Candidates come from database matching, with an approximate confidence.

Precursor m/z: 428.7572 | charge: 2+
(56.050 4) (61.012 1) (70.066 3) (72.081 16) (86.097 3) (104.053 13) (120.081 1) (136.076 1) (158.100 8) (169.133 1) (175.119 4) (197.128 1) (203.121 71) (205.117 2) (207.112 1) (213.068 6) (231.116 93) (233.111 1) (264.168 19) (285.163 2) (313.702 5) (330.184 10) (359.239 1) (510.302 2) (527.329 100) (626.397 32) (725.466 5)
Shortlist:
1. MVVPAALR (prob. 99%)
Modifications: none
Precursor mass error: -0.2 ppm
Explained intensity: 93%
Cleavages seen: 5 of 7
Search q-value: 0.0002
Protein: Large subunit ribosomal protein L13 (CNAG_06231, J9W0I6)
Species: Cryptococcus neoformans
Measured neutral mass: 855.500 Da
Labelled peaks: 70.066 is imm(P), 72.081 is imm(V), 86.097 is imm(L/I), 104.053 is imm(M), 169.133 is internal VP-CO, 175.119 is y1, 197.128 is internal VP, 203.121 is a2, 231.116 is b2, 264.168 is y5++, 313.702 is y6++, 330.184 is b3, 359.239 is y3, 510.302 is y5-NH3, 527.329 is y5, 626.397 is y6, 725.466 is y7

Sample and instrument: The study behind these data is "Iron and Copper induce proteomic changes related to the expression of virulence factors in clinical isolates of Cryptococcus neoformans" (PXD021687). Source organism: Cryptococcus neoformans VNI. Experimental condition: strain: clinical isolate 2807 (VNI); material: cytoplasmic protein extract of yeast cells; medium: minimal medium. The digest was prepared with trypsin. The mass spectrometer used for acquisition was Q Exactive HF.